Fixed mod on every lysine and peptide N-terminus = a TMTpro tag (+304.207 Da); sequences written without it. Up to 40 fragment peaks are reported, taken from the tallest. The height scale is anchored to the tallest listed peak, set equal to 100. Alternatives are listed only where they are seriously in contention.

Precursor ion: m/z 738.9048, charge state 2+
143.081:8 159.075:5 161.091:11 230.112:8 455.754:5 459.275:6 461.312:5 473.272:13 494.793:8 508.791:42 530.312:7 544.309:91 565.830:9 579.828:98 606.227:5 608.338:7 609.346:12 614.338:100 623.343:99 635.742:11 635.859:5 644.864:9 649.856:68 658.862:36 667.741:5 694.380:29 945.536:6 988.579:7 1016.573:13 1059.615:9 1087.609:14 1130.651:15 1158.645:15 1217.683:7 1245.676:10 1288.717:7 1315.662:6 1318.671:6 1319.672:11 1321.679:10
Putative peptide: RPAASSAAAASAAA
Est. probability: 0.99
Other possibilities: none in contention
Mods: only the fixed ones
Chemical formula: C55[13C]7H106N18[15N]2O21
Calculated mass: 1475.8017 Da
Explained intensity: 84%
Cleavage: one end was not made by the enzyme
Residues whose order the peaks leave open: P2-A7
Ion assignments:
- y2-H2O, 143.081
- int(AS), 159.075
- y2, 161.091
- int(AAS), 230.112
- b1, 461.312
- b7(2+), 473.272
- b8(2+), 508.791
- b9(2+), 544.309
- b10(2+), 579.828
- b11-H2O(2+), 614.338
- b11(2+), 623.343
- b12-H2O(2+), 649.856
- b12(2+), 658.862
- b13(2+), 694.380
- b7, 945.536
- a8, 988.579
- b8, 1016.573
- a9, 1059.615
- b9, 1087.609
- a10, 1130.651
- b10, 1158.645
- a11, 1217.683
- b11, 1245.676

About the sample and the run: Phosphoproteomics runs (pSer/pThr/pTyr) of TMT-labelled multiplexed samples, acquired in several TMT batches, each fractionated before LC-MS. Sample conditions: fraction: 7. The digest was prepared with trypsin. Fragmentation mode: HCD.